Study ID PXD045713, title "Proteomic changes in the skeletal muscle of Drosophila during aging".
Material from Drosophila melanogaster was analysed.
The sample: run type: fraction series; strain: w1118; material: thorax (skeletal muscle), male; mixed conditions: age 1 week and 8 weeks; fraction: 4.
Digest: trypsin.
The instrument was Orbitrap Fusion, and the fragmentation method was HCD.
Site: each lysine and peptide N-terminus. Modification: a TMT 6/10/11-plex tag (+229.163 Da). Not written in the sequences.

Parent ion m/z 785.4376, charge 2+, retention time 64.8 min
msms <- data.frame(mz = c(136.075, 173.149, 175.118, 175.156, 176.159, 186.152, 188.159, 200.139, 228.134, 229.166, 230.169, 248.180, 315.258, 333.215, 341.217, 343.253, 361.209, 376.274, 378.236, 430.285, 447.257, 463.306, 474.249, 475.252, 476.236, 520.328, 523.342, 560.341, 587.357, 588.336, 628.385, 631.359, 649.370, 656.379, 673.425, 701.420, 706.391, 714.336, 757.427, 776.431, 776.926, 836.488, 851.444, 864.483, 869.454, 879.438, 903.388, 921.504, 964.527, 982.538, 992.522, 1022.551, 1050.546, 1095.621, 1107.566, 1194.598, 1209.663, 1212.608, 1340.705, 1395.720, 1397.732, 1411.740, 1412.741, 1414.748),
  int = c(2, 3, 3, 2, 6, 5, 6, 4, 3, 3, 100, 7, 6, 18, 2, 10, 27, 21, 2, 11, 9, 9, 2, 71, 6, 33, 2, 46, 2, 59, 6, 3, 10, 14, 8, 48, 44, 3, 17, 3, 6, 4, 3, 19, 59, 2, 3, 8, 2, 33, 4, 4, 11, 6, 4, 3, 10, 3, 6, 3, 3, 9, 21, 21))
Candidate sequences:
1. MNIIYGEGSK - secure
Monoisotopic mass: 1568.8638 Da
Bonds covered: 9 of 9
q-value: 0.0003
Measured neutral mass: 1568.861 Da
Annotation:
230.169 → tag ion
475.252 → b2
588.336 → b3
869.454 → y6
701.420 → b4
560.341 → a3
706.391 → y5
982.538 → y7
520.328 → y3
361.209 → b1
376.274 → y1
864.483 → b5
333.215 → a1
1050.546 → b7
649.370 → y4
1209.663 → y9
447.257 → a2
463.306 → y2
921.504 → b6
673.425 → a4
1095.621 → y8
776.926 → precursor-17^2
1022.551 → a7
836.488 → a5
1107.566 → b8
200.139 → int(NI-28)
228.134 → int(NI)
851.444 → y6-18
776.431 → precursor-18^2
1194.598 → b9
631.359 → y4-18
341.217 → int(NII)
136.075 → imm(Y)
964.527 → y7-18